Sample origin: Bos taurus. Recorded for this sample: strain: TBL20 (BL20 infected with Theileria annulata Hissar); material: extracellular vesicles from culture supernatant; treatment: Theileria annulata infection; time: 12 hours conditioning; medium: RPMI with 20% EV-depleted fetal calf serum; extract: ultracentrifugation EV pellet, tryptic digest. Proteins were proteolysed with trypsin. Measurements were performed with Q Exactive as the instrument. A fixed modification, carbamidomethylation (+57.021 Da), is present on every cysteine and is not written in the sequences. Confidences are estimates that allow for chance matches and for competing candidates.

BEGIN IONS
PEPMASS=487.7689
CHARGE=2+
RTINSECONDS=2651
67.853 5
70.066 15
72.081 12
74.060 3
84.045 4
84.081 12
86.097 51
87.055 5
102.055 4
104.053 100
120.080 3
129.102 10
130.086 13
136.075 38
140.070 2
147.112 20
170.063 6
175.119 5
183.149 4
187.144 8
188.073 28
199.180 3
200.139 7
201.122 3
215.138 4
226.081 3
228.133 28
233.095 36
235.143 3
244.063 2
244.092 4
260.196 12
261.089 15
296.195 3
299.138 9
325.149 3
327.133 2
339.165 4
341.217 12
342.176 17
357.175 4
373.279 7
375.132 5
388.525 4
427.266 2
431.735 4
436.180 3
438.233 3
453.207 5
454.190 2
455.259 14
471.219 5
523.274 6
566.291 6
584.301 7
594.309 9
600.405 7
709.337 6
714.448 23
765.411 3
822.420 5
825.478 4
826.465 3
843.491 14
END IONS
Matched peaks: y1 at 147.112, y2 at 260.196, y3 at 373.279, y5 at 600.405, y6 at 714.448, y7 at 843.491, b2 at 261.089, b3 at 375.132, y1-H2O at 129.102, y1-NH3 at 130.086, y7-H2O at 825.478, y7-NH3 at 826.465, a2 at 233.095, int(NL-CO) at 200.139, int(EN-H2O) at 226.081, int(NL) at 228.133, int(EN) at 244.092, int(ENL-H2O) at 339.165, int(LNL) at 341.217, int(NLN) at 342.176, int(ENL) at 357.175, int(NLNL) at 455.259, int(ENLN) at 471.219, imm. E-H2O at 84.045, imm. K-NH3 at 84.081, imm. L/I at 86.097, imm. N at 87.055, imm. E at 102.055, imm. M at 104.053
Sequences that fit:
- MENLNLIK (99%)
Modified residues: none | Monoisotopic mass: 973.5267 Da | Precursor error: -3.5 ppm | Explained intensity: 66% | Backbone bonds with an ion: 6 of 7 | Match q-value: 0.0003 | Protein: Membrane spanning 4-domains A1 (MS4A1, F1MKC6) | Organism: Bos taurus | Neutral mass: 973.523 Da